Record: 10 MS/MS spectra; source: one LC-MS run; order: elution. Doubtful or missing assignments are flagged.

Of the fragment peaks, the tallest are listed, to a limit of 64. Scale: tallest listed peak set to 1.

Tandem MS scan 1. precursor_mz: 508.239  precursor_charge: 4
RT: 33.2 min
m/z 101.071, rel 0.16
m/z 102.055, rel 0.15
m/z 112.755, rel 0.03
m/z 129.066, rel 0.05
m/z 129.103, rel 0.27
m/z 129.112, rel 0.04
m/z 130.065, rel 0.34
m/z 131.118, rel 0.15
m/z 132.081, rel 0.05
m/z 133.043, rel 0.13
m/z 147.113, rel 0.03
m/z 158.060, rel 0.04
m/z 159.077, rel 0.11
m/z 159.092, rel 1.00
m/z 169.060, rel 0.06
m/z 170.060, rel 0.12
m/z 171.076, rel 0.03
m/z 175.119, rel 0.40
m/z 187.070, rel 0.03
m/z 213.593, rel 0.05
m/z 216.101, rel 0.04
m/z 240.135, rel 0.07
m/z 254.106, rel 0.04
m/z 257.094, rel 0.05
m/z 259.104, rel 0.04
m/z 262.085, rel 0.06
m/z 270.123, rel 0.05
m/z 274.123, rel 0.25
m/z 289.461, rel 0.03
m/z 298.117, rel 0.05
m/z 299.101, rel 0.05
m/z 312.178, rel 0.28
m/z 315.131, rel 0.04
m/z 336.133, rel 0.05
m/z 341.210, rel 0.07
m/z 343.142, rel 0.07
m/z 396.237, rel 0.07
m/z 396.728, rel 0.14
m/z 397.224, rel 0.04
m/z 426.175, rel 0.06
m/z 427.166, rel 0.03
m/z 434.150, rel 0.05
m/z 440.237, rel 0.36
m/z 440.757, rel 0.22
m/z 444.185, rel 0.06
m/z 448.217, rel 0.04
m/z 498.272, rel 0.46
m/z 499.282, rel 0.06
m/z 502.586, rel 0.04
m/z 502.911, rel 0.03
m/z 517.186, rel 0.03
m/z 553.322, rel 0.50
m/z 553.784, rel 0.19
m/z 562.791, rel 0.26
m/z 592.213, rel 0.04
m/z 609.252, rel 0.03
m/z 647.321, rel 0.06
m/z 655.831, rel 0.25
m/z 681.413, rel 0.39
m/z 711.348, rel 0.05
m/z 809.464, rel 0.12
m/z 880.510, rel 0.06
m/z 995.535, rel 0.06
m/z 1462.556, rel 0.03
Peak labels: y1+ (175.12) | y2+ (312.18) | y3+ (440.24) | y4+ (553.32) | y5+ (681.41) | y5++ (341.21) | y6+ (809.46) | y7+ (880.51) | y7++ (440.76) | y8+ (995.54) | y8++ (498.27) | y9++ (562.79) | y10++ (655.83) | b2+ (274.12) | b3+ (434.15) | b5+ (592.21) | y6-NH3++ (396.73) | y9-H2O++ (553.78) | y10-NH3++ (647.32) | y11-NH3++ (711.35) | b4-H2O+ (517.19) | internal TG (159.08) | internal DA (187.07) | internal C(+57.02)T (262.09) | internal DAQ (315.13) | internal QWE-H2O (426.18) | internal QWE (444.19) | Imm-Q (101.07) | Imm-E (102.06) | Imm-R (129.11) | Imm-C(cam) (133.04) | Imm-W (159.09)
Call: LC(+57.02)C(+57.02)TGQWEDAQKLQHR (confidence 0.99)
Mods: carbamidomethylation on C2 and carbamidomethylation on C3; Bond coverage: 13 of 15; Source protein: 4-hydroxy-2-oxoglutarate aldolase, mitochondrial (HOGA1, Q86XE5); Location: 256-271; Observed mass: 2028.927 Da

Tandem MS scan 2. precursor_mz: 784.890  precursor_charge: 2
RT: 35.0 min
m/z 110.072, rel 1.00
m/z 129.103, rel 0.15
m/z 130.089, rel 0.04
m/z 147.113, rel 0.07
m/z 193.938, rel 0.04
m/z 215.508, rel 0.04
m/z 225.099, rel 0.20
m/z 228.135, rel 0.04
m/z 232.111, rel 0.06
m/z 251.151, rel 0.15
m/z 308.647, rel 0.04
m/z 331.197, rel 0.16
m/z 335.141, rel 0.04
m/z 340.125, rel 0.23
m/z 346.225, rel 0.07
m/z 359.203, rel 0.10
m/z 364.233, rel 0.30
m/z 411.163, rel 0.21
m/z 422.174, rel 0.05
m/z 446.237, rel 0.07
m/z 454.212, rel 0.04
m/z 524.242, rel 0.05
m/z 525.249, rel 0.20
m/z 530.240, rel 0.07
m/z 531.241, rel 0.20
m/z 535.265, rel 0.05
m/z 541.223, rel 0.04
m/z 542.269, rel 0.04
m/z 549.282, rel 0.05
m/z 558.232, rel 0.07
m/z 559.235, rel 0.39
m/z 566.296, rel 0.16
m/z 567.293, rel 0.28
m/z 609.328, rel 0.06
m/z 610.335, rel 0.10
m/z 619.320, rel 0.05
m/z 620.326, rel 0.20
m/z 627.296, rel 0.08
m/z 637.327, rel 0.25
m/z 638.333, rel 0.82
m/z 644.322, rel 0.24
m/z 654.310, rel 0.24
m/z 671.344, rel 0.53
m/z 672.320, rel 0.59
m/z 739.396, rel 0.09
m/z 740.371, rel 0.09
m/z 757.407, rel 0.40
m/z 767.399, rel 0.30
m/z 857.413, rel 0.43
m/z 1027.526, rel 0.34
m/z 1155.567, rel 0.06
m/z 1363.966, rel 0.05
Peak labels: y3+ (359.20) | y4+ (446.24) | y6+ (671.34) | y8+ (857.41) | y10+ (1027.53) | y11+ (1155.57) | y6-NH3+ (654.31) | y14-H2O++ (740.37) | b5-H2O+ (524.24)
Call: ADLNQGIGEPQSPSR (confidence 0.85)
Mods: none; Bond coverage: 6 of 14; Source protein: EF-hand domain-containing protein D2 (EFHD2, Q96C19); Location: 63-77; Observed mass: 1567.765 Da

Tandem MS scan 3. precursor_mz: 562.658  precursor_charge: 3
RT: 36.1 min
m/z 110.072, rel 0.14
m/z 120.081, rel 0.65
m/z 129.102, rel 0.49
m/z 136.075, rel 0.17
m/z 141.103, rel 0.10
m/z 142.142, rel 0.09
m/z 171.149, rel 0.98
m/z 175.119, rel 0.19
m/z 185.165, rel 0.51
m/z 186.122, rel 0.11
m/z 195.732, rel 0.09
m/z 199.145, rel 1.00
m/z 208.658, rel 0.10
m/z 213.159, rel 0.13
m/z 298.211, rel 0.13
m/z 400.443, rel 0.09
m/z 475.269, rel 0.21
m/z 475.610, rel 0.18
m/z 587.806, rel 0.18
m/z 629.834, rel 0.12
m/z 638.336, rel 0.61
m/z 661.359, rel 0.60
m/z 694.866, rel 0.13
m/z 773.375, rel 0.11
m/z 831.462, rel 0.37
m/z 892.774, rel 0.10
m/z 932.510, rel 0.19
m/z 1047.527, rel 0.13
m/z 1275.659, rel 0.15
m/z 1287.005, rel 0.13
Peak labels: y1+ (175.12) | y6+ (661.36) | y8+ (831.46) | y9+ (932.51) | y12++ (587.81) | y13+ (1275.66) | y13++ (638.34) | y14++ (694.87) | b2+ (199.15) | b3+ (298.21) | y13-NH3++ (629.83) | a2+ (171.15) | internal VI-CO (185.17) | internal GK (186.12) | internal VI (213.16)
Call: VVVITGANTGIGKETAR (confidence 0.99)
Mods: none; Bond coverage: 8 of 16; Source protein: Retinol dehydrogenase 12 (RDH12, Q96NR8); Location: 41-57; Observed mass: 1684.952 Da

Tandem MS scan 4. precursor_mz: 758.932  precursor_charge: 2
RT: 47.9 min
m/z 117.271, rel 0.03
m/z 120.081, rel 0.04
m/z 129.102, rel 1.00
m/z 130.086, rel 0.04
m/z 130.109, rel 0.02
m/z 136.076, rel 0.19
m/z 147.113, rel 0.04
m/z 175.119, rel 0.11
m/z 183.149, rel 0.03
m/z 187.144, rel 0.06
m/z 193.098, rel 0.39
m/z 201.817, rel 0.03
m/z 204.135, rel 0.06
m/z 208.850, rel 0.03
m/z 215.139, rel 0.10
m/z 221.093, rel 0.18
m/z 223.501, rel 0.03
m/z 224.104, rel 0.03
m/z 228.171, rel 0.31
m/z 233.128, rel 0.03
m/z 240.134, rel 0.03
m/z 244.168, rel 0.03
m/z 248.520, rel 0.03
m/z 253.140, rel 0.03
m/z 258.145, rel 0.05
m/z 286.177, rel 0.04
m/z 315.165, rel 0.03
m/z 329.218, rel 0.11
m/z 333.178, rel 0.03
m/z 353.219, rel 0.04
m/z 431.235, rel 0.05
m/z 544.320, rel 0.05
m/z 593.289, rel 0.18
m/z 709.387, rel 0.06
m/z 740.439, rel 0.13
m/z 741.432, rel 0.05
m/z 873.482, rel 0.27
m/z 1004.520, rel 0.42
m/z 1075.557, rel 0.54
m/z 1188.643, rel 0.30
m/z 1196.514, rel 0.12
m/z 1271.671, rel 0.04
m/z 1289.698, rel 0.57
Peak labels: y1+ (175.12) | y4+ (431.24) | y5+ (544.32) | y8+ (873.48) | y9+ (1004.52) | y10+ (1075.56) | y11+ (1188.64) | y12+ (1289.70) | b2+ (228.17) | b3+ (329.22) | y7-H2O+ (740.44) | y7-NH3+ (741.43) | y12-H2O+ (1271.67) | internal TL-CO (187.14) | internal TL (215.14) | internal TLA (286.18)
Call: VKTLAMDTILANAR (confidence 0.99)
Mods: none; Bond coverage: 8 of 13; Source protein: Glucosamine-6-phosphate deaminase 1 (GNPDA1, P46926); Location: 159-172; Observed mass: 1515.849 Da

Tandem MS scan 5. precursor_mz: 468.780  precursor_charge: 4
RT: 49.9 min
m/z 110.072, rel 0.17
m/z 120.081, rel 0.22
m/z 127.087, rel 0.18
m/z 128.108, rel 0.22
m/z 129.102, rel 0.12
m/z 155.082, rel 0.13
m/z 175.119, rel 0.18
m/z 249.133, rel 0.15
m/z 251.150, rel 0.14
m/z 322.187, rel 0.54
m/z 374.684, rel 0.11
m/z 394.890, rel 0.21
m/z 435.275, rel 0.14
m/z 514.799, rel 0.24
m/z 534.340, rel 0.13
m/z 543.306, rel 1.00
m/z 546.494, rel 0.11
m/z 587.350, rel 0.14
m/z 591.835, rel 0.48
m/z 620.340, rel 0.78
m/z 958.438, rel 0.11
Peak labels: y1+ (175.12) | y5+ (587.35) | y9++ (514.80) | y10++ (543.31) | y11++ (591.84) | y11+++ (394.89) | y12++ (620.34) | b2+ (251.15) | b3+ (322.19) | b4+ (435.28) | b5+ (534.34) | internal GP-CO (127.09) | internal GP (155.08) | Imm-H (110.07)
Call: LHALVVGPGLGRDDALLR (confidence 0.90)
Mods: none; Bond coverage: 10 of 17; Source protein: ATP-dependent (S)-NAD(P)H-hydrate dehydratase (NAXD, Q8IW45); Location: 145-162; Observed mass: 1871.091 Da

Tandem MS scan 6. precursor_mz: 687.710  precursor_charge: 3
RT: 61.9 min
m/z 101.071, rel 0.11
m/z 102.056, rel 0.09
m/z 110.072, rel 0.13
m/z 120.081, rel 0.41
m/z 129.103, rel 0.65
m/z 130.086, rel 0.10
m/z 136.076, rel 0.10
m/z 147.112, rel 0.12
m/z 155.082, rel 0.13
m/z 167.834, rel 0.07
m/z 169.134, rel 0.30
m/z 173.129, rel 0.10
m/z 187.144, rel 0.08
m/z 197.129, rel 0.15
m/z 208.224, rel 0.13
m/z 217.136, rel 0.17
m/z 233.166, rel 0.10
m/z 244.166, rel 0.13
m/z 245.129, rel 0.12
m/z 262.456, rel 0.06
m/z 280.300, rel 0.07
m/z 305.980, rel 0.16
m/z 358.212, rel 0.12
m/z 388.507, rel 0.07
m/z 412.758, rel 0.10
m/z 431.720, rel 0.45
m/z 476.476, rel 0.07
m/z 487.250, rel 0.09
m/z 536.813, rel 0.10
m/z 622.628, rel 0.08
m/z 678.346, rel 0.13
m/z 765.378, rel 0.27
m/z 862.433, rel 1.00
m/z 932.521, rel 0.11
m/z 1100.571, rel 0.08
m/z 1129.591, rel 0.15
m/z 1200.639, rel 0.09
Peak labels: y1+ (147.11) | y6+ (678.35) | y7+ (765.38) | y8+ (862.43) | y8++ (431.72) | y11+ (1129.59) | y12+ (1200.64) | b2+ (197.13) | b8+ (932.52) | y1-H2O+ (129.10) | y1-NH3+ (130.09) | a2+ (169.13) | internal PG (155.08) | internal PF (245.13) | internal PFL (358.21) | Imm-E (102.06) | Imm-F (120.08)
Call: VPFLEFKAPGIPSGMETLK (confidence 0.90)
Mods: none; Bond coverage: 7 of 18; Source protein: Sulfotransferase 1A1 (SULT1A1, P50225); Location: 79-97; Observed mass: 2060.108 Da

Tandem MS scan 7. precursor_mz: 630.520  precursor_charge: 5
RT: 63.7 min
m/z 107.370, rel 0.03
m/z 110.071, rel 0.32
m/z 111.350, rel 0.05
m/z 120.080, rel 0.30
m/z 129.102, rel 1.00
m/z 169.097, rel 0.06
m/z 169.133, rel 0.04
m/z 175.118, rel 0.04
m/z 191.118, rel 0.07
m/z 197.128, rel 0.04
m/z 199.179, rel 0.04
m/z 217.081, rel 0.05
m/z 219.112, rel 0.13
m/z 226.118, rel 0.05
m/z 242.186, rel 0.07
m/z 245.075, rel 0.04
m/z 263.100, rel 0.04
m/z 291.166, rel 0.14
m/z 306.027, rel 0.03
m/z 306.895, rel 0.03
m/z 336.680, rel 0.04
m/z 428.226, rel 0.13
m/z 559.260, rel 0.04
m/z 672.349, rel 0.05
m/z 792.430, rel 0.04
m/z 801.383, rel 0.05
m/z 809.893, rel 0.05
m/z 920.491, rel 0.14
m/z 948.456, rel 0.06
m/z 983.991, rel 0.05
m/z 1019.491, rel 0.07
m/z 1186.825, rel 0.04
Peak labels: y3+ (291.17) | y4+ (428.23) | y5+ (559.26) | y6+ (672.35) | y6++ (336.68) | y7+ (801.38) | y8+ (948.46) | y9+ (1019.49) | y14++ (809.89) | b2+ (242.19) | y1-H2O+ (129.10) | Imm-H (110.07) | Imm-F (120.08)
Call: IKVDEFVTHNLSFDEINKAFELMHSGK (confidence 0.90)
Mods: none; Bond coverage: 9 of 26; Source protein: Alcohol dehydrogenase class-3 (ADH5, P11766); Location: 340-366; Observed mass: 3147.564 Da

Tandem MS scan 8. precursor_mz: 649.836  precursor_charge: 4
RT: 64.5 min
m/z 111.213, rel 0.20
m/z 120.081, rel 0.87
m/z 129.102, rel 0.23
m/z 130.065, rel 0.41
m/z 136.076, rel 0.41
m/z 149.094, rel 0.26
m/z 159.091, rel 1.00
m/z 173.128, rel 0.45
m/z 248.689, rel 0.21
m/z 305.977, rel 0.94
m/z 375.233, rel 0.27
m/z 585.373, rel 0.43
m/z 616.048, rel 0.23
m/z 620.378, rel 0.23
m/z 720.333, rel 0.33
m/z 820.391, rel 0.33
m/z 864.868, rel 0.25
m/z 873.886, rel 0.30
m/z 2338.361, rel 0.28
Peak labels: y3+ (375.23) | y5+ (585.37) | b2++ (129.10) | Imm-F (120.08) | Imm-Y (136.08) | Imm-W (159.09)
Call: KKGWEVVESDLYAMNFNPIISR (confidence 0.60)
Observed mass: 2595.315 Da

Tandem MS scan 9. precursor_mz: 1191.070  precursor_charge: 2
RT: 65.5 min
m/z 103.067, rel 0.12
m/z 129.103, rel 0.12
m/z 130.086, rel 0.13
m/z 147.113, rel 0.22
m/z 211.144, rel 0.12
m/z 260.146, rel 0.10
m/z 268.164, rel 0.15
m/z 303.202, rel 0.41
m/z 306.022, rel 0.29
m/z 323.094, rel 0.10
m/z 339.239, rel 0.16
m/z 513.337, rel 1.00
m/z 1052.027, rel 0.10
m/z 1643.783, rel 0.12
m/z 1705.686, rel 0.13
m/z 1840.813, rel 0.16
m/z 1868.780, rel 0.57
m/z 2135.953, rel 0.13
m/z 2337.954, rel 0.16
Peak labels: y1+ (147.11) | y3+ (303.20) | y5+ (513.34) | y13+ (1643.78) | b15+ (1868.78) | b18+ (2135.95) | y1-H2O+ (129.10) | y1-NH3+ (130.09) | internal PL (211.14) | internal PLG (268.16)
Call: FGVEAFSDC(+57.02)LRYEMYPLGVK (confidence 0.90)
Mods: carbamidomethylation on C9; Bond coverage: 5 of 19; Source protein: D-beta-hydroxybutyrate dehydrogenase, mitochondrial (BDH1, Q02338); Location: 213-232; Observed mass: 2380.125 Da

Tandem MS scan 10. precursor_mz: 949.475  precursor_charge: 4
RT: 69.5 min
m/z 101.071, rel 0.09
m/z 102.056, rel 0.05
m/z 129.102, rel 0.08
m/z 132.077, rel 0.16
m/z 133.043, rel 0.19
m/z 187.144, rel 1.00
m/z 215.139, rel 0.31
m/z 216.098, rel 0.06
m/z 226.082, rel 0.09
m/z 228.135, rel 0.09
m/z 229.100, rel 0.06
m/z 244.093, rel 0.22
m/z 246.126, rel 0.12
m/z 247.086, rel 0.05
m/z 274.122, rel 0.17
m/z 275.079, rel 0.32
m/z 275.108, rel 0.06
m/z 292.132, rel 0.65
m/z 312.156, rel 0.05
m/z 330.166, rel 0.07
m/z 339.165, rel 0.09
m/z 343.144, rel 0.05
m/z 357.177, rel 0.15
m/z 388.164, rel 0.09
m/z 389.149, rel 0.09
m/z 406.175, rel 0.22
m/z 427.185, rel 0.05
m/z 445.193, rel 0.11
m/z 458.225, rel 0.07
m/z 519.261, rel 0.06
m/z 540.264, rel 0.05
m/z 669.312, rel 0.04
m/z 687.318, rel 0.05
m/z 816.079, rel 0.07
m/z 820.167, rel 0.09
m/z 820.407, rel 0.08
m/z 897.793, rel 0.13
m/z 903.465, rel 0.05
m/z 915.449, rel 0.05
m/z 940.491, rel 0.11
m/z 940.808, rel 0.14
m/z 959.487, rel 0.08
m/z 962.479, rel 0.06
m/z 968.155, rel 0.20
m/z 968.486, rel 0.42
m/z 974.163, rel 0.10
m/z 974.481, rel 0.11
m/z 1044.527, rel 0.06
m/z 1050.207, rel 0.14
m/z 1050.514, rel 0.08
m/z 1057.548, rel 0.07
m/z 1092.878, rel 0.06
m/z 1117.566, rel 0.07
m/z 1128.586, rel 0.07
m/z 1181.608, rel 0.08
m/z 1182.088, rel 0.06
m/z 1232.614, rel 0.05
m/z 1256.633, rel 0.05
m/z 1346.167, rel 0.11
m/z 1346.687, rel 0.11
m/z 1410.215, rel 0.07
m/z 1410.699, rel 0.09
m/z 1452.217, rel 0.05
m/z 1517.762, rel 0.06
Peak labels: y2+ (292.13) | y3+ (406.18) | y4+ (519.26) | b2+ (215.14) | b3+ (330.17) | b4+ (445.19) | b6+ (687.32) | b9+ (1057.55) | b10+ (1128.59) | b11+ (1256.63) | b20++ (1117.57) | b21++ (1181.61) | b24++ (1346.17) | b24+++ (897.79) | b25++ (1410.22) | b25+++ (940.49) | b26+++ (974.16) | b29+++ (1092.88) | y2-H2O+ (274.12) | y3-H2O+ (388.16) | y3-NH3+ (389.15) | b3-H2O+ (312.16) | b4-H2O+ (427.19) | b5-H2O+ (540.26) | b6-H2O+ (669.31) | b26-NH3++ (1452.22) | a2+ (187.14) | internal EN-CO (216.10) | internal EN-H2O (226.08) | internal LN (228.14) | internal EN (244.09) | internal NC(+57.02)-CO (247.09) | internal NC(+57.02) (275.08) | internal LDQ (357.18) | internal AKEE (458.23) | Imm-Q (101.07) | Imm-E (102.06) | Imm-C(cam) (133.04)
Call: TIDDLEEKLAQAKEENVGLHQTLDQTLNELNC(+57.02)I (confidence 0.90)
Mods: carbamidomethylation on C32; Bond coverage: 15 of 32; Source protein: Tropomyosin alpha-4 chain (TPM4, P67936); Location: 216-248; Observed mass: 3793.871 Da

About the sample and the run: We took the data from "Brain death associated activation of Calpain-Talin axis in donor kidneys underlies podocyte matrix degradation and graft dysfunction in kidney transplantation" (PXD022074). Organism(s): Homo sapiens. enzyme=trypsin. Data were collected on Q Exactive HF.